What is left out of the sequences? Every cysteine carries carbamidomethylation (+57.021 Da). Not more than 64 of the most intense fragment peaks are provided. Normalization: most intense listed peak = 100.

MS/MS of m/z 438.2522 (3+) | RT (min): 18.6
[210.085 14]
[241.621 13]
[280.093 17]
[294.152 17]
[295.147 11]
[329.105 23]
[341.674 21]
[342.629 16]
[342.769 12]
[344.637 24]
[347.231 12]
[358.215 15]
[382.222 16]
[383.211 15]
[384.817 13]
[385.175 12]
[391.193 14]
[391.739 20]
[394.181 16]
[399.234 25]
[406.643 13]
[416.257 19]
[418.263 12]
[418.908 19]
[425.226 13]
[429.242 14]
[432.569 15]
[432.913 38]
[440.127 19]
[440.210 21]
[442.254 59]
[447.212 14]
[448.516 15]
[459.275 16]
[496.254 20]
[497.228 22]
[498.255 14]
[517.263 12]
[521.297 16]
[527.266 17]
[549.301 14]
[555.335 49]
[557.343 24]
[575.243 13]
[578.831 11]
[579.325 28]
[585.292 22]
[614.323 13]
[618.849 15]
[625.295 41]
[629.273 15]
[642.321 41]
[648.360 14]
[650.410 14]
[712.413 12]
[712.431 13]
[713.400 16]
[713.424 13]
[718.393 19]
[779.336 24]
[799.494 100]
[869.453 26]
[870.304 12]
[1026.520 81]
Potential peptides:
#1 RLEDAGVIQRR (confidence 99%)
Monoisotopic mass: 1311.7371 Da | Precursor mass error: -1.8 ppm | Matched intensity: 39% | Cleavages seen: 6 of 10 | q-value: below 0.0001 | Protein: Lrp-family transcriptional regulator (CCNA_03281, A0A0H3CCW8) | Location: 44-54 | Taxon: Caulobacter vibrioides | Neutral mass: 1311.735 Da
Ion assignments: {"391.74": "y7-NH3++", "399.23": "b3", "442.25": "y3-NH3", "459.28": "y3", "496.25": "b4-H2O", "497.23": "b4-NH3", "555.34": "y4-NH3", "578.83": "y10++", "585.29": "b5", "614.32": "a6", "625.30": "b6-NH3", "642.32": "b6", "799.49": "y7", "1026.52": "y9-NH3"}

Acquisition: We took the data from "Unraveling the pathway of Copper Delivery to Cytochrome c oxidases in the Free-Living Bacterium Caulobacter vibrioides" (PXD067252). Sample: Caulobacter vibrioides NA1000. The sample: strain: NA1000; material: whole cells. The peptides result from digestion with trypsin. The measurements were made on timsTOF Pro.